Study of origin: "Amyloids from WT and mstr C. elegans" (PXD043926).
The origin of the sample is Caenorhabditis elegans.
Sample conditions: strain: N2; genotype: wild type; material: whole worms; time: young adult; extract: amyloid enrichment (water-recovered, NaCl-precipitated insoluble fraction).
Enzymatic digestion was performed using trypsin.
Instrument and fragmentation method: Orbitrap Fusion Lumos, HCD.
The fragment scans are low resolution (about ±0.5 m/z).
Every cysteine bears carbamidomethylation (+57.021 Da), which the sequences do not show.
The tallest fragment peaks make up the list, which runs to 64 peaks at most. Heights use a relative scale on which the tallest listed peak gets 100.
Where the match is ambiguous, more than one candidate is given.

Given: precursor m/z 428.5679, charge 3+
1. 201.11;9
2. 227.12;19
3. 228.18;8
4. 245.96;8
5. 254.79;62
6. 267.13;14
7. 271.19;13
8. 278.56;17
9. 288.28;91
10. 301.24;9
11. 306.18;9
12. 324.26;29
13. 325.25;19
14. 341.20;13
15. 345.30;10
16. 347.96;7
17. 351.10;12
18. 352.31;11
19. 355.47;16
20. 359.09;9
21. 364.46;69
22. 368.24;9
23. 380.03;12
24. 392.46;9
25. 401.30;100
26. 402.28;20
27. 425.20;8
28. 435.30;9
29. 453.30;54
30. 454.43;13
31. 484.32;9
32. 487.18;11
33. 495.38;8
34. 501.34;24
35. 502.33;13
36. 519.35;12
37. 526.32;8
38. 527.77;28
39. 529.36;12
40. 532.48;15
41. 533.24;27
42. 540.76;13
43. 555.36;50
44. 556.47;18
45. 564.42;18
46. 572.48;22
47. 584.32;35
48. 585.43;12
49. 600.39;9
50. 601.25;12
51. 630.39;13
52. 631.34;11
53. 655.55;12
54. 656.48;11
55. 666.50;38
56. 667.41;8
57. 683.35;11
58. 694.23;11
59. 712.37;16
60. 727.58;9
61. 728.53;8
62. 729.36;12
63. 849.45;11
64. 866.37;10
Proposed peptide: SVHEMQK(carb)IIR
P(correct): 90%
Molecular formula: C54H94N18O16S
Precursor mass error: +0.2 ppm
Cleavages seen: 7 of 9
Protein's organism: Caenorhabditis elegans
Measured neutral mass: 1282.682 Da
Peaks accounted for:
| m/z | ion |
|---|---|
| 288.28 | y2 |
| 306.18 | b3-H2O |
| 324.26 | b3 |
| 347.96 | b6-H2O^2 |
| 401.30 | y3 |
| 402.28 | y3+i |
| 425.20 | a4 |
| 435.30 | b4-H2O |
| 453.30 | b4 |
| 454.43 | b4+i |
| 555.36 | b9^2 |
| 572.48 | y4 |
| 584.32 | b5 |
| 585.43 | b5+i |
| 712.37 | b6 |